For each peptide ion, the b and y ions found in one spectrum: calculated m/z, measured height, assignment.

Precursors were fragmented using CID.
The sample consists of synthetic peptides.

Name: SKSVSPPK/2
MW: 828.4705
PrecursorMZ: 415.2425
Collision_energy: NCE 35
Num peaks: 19
147.113 2 y1
214.629 1 y4²⁺
216.134 25 b2
244.166 5 y2
245.137 1 b5²⁺
264.163 1 y5²⁺
293.663 1 b6²⁺
303.166 4 b3
341.218 20 y3
342.190 4 b7²⁺
371.727 5 y7²⁺
402.235 5 b4
428.250 12 y4
489.267 8 b5
527.319 13 y5
586.320 2 b6
614.351 100 y6
683.372 3 b7
742.446 1 y7

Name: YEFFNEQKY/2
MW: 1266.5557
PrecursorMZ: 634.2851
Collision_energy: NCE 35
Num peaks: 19
182.081 2 y1
293.113 43 b2
310.176 13 y2
414.698 1 y6²⁺
438.235 8 y3
440.182 17 b3
488.232 9 y7²⁺
543.748 10 b8²⁺
552.753 1 y8²⁺
567.277 7 y4
587.250 8 b4
681.320 21 y5
701.293 7 b5
828.389 30 y6
830.336 9 b6
958.394 27 b7
975.457 100 y7
1086.489 15 b8
1104.500 4 y8

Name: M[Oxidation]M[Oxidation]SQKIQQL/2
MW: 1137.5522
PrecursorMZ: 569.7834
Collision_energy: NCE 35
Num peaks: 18
260.160 30 y2
295.078 18 b2
379.232 1 y6²⁺
382.110 5 b3
388.219 15 y3
422.748 2 y7²⁺
440.207 11 b7²⁺
501.303 8 y4
504.236 100 b8²⁺
510.169 15 b4
629.398 12 y5
638.264 12 b5
751.348 43 b6
757.457 7 y6
844.489 35 y7
879.406 89 b7
991.524 2 y8
1007.465 1 b8